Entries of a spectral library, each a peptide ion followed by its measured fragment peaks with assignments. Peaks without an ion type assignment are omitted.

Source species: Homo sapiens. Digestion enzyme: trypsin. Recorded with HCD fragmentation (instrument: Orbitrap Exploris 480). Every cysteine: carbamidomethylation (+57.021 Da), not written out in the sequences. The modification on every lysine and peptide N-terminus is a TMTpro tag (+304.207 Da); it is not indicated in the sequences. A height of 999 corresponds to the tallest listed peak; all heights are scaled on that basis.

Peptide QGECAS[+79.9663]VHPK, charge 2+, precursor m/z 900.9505
110.071 25 immonium H
305.214 171 intact tag
433.273 111 b1
451.320 197 y1
548.372 999 y2
591.338 36 a3
619.337 68 b3
667.422 33 y3-H2O
685.429 154 y3
779.370 84 b4
784.499 43 y4
850.408 49 b5
851.958 660 precursor-H3PO4²⁺
853.524 42 y5-H3PO4
919.425 129 b6-H3PO4
1018.488 208 b7-H3PO4
1155.553 240 b8-H3PO4
Match confidence: 99%

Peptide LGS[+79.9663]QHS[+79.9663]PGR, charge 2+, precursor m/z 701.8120
112.087 66 immonium R-NH3
175.119 244 y1
305.214 85 intact tag
311.182 72 y3-H2O
312.166 93 y3-NH3
329.193 999 y3
390.303 98 a1
398.214 204 y4-H3PO4
418.298 242 b1
475.319 83 b2
535.273 166 y5-H3PO4
544.341 235 b3-H3PO4
652.822 513 precursor-H3PO4²⁺
663.332 133 y6-H3PO4
672.399 191 b4-H3PO4
809.458 100 b5-H3PO4
976.456 87 b6-H3PO4
Match confidence: 99%

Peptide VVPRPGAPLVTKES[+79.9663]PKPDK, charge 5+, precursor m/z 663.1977
305.214 280 intact tag
378.756 178 b4²⁺
404.283 164 b1
451.320 529 y1
491.312 64 b7²⁺
503.350 235 b2
596.378 167 b9²⁺
596.881 999 y5²⁺
643.602 503 precursor-H3PO4⁵⁺
643.802 613 precursor-H3PO4⁵⁺ iso1
644.005 235 precursor-H3PO4⁵⁺ iso2
644.203 143 precursor-H3PO4⁵⁺ iso3
651.742 115 b13³⁺
696.432 98 b11²⁺
739.481 61 b4-NH3
964.586 97 b7-NH3
1011.628 97 b14-H3PO4²⁺
Match confidence: 90%
Next best: VVPRPGAPLVT[+79.9663]KESPKPDK [5%]

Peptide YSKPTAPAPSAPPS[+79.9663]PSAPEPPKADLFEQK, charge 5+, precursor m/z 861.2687
120.081 57 immonium F
141.102 45 internal AP-CO
167.082 143 internal PS-H2O
169.097 73 internal AP
185.092 55 internal PS
199.108 81 internal PT
227.103 96 internal PE
238.119 155 internal APS-H2O
256.129 67 internal APS
305.215 108 intact tag
353.182 43 internal PAPS
362.111 176 internal PPS[+79.9663]
451.320 315 y1
468.279 67 b1
494.310 222 b3²⁺
562.351 61 y2-NH3
579.379 250 y2
584.356 41 b5-H2O²⁺
593.360 141 b5²⁺
594.354 432 y10³⁺
617.234 52 internal PSAPPS[+79.9663]
619.872 41 b6-H2O²⁺
628.879 783 b6²⁺
669.719 108 y12³⁺
677.407 78 b7²⁺
708.422 224 y3
712.924 999 b8²⁺
804.967 386 b10²⁺
813.475 116 internal PPKAD
831.480 281 b11-H2O²⁺
840.485 545 b11²⁺
855.492 115 y4
875.127 75 y18³⁺
875.462 169 y18³⁺ iso1
891.027 858 y10²⁺
968.575 124 y5
987.613 169 b3
1004.075 325 y12²⁺
1039.587 81 y13²⁺
1083.609 121 y6
1131.632 59 y15²⁺
1132.136 95 y15²⁺ iso1
1154.643 54 y7
1185.722 47 b5
1228.760 42 a6
1256.750 177 b6
1424.844 81 b8
1679.967 68 b11
Match confidence: 90%
Next best: YSKPTAPAPSAPPSPS[+79.9663]APEPPKADLFEQK [5%]